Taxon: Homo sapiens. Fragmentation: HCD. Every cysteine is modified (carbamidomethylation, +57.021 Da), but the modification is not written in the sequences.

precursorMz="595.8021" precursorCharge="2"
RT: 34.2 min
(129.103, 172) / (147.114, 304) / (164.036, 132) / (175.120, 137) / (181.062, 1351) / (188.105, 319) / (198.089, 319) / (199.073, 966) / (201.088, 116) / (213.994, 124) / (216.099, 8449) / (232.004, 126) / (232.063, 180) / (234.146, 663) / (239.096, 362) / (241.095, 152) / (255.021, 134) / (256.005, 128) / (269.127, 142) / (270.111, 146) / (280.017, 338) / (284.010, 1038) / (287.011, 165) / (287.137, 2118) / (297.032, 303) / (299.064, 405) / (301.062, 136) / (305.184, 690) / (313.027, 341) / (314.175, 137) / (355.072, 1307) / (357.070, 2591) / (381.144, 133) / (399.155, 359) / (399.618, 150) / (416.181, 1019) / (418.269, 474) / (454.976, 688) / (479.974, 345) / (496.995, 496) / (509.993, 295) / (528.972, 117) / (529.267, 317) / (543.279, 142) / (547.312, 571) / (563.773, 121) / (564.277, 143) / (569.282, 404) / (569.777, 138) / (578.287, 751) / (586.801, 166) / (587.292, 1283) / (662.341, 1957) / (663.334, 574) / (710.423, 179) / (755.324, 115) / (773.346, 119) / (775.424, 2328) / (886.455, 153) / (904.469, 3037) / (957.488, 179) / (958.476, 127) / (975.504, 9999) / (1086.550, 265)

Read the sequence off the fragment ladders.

At charge 2+, a precursor m/z of 595.8021 gives a neutral mass of 1189.590 Da.

The y ladder begins at 19.018 (water plus a proton) and is read from the C-terminus:
y1 147.114: +128.096 = K
y2 234.146: +87.032 = S
y3 305.184: +71.038 = A
y4 418.269: +113.085 = L/I
y5 547.312: +129.043 = E
y6 662.341: +115.029 = D
y7 775.424: +113.083 = L/I
y8 904.469: +129.045 = E
y9 975.504: +71.035 = A
MH+ exceeds the last y ion by 215.09, corresponding to a gap that fits N + T, or Q + S (order open)

Stepping through the b ions from the N-terminus, beginning from a proton (1.007):
b2 216.099: +215.092 = a gap that fits N + T, or Q + S (order open)
b3 287.137: +71.038 = A
b4 416.181: +129.044 = E
b5 529.267: +113.086 = L/I

Partial sequence: [215.092]AELDELASK. Leu and Ile weigh the same, so both are written L.

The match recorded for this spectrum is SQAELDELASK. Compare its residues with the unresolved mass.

215.092 Da is SQ, whose residues add up to 215.091.
The whole peptide comes to 1189.583 Da, against 1189.590 measured.

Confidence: confident
Assignments: y1-18 at 129.103; y1 at 147.114; a2 at 188.105; b2-18 at 198.089; b2-17 at 199.073; internal AE at 201.088; b2 at 216.099; y2 at 234.146; b3-18 at 269.127; b3-17 at 270.111; b3 at 287.137; y3 at 305.184; internal AEL at 314.175; b4-17 at 399.155; b4 at 416.181; y4 at 418.269; b5 at 529.267; y10-18(2+) at 543.279; y5 at 547.312; precursor-18(2+) at 586.801; precursor-17(2+) at 587.292; y6 at 662.341; b7-18 at 755.324; y7 at 775.424; y8-18 at 886.455; y8 at 904.469; y9-18 at 957.488; y9-17 at 958.476; y9 at 975.504